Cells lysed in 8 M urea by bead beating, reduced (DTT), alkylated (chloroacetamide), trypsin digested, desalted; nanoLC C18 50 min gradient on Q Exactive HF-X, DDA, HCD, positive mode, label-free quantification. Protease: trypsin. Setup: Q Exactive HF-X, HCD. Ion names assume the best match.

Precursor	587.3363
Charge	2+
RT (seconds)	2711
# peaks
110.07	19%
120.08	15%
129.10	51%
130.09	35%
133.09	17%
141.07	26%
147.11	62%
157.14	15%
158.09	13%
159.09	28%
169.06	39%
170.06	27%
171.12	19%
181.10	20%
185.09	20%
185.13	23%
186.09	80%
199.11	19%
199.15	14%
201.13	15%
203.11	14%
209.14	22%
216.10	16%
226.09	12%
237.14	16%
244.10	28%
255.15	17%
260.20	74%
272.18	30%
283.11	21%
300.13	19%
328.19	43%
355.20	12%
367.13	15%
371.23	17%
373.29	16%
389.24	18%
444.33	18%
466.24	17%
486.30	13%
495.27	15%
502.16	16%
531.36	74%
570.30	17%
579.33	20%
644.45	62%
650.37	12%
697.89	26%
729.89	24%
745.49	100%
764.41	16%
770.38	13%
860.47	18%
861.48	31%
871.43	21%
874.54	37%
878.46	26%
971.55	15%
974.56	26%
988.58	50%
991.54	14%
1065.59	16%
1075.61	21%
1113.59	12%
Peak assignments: 147.11 (y1+), 260.20 (y2+), 373.29 (y3+), 444.33 (y4+), 531.36 (y5+), 644.45 (y6+), 745.49 (y7+), 874.54 (y8+), 988.58 (y9+), 186.09 (b2+), 300.13 (b3+), 129.10 (y1-H2O+), 130.09 (y1-NH3+), 971.55 (y9-NH3+), 169.06 (b2-NH3+), 283.11 (b3-NH3+), 158.09 (a2+)
Potential peptides:
1. ANNETISAIIK (99%)
Modified residues: none
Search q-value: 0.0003
Observed mass: 1172.658 Da
Order not fixed by the main ion series: A1-N2